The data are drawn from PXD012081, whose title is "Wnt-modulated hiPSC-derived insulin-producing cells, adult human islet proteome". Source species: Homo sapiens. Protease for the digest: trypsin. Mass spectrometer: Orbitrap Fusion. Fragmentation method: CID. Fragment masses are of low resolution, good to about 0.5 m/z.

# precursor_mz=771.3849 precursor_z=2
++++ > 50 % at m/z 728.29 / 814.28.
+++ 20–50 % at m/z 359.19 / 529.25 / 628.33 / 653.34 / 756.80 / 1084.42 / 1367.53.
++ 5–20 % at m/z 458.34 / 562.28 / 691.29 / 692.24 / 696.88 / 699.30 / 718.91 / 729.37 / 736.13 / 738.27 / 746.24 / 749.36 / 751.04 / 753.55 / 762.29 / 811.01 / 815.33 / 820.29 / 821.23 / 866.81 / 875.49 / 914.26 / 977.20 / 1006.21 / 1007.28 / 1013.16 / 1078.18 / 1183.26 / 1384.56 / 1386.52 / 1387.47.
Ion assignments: y6 (728.29); y8 (914.26); y10 (1084.42); b1 (359.19); b3 (529.25); b4 (628.33); b5 (699.30); b6 (814.28); b11 (1367.53); prec-H2O++ (762.29); y6 iso1 (729.37); b6 iso1 (815.33)
Call: (tmt)-EVAVADYTSSDR
Reliability: confident
Elemental formula: C62[13C]4H105N16[15N]O25; Precursor mass error: -1.3 ppm; Backbone bonds with an ion: 7 of 11; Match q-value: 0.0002; Source protein: 85/88 kDa calcium-independent phospholipase A2 (PLA2G6, O60733); Location: 26-37; Observed mass: 1540.755 Da; Residues whose order the peaks leave open: Y7-D11